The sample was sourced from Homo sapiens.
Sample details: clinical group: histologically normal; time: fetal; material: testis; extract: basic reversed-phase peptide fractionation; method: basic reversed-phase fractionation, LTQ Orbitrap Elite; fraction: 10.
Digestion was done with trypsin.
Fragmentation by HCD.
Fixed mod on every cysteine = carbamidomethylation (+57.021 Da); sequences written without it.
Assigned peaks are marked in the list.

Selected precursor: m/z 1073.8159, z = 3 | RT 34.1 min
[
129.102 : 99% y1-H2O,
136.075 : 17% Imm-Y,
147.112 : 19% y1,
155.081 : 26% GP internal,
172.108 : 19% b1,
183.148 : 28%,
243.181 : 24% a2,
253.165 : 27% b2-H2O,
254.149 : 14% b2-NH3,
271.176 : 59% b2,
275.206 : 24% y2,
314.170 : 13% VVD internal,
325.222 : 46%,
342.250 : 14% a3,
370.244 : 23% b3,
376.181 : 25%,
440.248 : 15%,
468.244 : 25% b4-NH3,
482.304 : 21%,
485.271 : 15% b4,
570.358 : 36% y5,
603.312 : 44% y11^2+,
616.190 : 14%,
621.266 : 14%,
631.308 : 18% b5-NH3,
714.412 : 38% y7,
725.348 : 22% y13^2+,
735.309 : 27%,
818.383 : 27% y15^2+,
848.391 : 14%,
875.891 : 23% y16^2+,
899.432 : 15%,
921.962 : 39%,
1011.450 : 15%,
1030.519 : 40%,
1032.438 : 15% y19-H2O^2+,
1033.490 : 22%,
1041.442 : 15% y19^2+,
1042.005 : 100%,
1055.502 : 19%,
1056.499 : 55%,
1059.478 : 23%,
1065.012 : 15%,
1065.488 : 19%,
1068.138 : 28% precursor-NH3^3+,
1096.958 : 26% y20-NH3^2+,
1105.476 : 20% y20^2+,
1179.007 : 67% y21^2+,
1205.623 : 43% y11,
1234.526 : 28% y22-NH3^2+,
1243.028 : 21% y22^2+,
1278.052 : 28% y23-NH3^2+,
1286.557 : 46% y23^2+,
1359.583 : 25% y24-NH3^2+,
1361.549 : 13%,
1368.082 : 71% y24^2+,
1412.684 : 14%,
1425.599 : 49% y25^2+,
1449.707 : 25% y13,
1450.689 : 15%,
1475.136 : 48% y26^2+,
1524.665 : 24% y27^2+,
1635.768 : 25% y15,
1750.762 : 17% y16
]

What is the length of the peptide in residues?
28 residues long.

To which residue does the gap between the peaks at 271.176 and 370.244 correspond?
It works out to 99.068, which fits valine (V) (residue mass 99.068).

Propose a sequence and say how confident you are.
{"[Carbamyl]-KVVDYSQFQESDDADEDYGRDSGPPTKK": "99%"}

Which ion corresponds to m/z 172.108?
mz=172.108; ion=b1; description=the first residue (K), charge 1+

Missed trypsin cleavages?
No cut occurred after K1, R20 and K27, so the count is 3.

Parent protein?
Nuclear ubiquitous casein and cyclin-dependent kinase substrate 1 (NUCKS1, Q9H1E3), residues 9 to 36.

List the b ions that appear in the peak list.
b1, b2, b3 and b4.